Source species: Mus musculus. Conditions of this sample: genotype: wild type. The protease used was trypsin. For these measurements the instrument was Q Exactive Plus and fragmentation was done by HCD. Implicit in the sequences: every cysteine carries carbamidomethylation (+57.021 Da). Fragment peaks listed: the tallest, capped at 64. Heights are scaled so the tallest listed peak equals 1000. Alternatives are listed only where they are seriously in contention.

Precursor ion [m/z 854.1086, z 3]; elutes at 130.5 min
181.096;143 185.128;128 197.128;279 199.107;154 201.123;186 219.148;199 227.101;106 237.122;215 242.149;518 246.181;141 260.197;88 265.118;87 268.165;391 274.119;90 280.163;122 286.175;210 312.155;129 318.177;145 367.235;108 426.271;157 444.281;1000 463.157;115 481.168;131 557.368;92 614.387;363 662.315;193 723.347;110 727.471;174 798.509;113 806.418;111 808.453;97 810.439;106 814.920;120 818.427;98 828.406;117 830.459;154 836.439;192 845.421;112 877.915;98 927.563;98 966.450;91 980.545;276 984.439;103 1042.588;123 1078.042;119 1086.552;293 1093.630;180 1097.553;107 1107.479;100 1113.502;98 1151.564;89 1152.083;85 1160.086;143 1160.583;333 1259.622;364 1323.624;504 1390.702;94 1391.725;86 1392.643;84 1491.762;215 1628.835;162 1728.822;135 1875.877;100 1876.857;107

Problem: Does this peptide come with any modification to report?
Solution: No, nothing to report.

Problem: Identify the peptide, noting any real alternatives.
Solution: AAVFGGTQSLHTNSFDEALGLPTVK
Match confidence: secure

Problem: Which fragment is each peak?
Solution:
mz,ion
246.181,y2
444.281,y4
557.368,y5
614.387,y6
727.471,y7
798.509,y8
927.563,y9
1042.588,y10
1390.702,y13
1491.762,y14
1628.835,y15
814.920,y15++
1086.552,y21++
1160.086,y22++
242.149,b3
426.271,y4-H2O
1078.042,y21-NH3++
1151.564,y22-NH3++
268.165,internal GLP
1160.583,y22++ 13C

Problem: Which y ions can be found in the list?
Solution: y2, y4, y5, y6, y7, y8, y9, y10, y13, y14, y15, y21 and y22.

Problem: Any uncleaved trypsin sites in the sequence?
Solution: None.

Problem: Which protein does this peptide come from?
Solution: Methylmalonyl-CoA mutase, mitochondrial (Mmut, P16332), residues 374 to 398.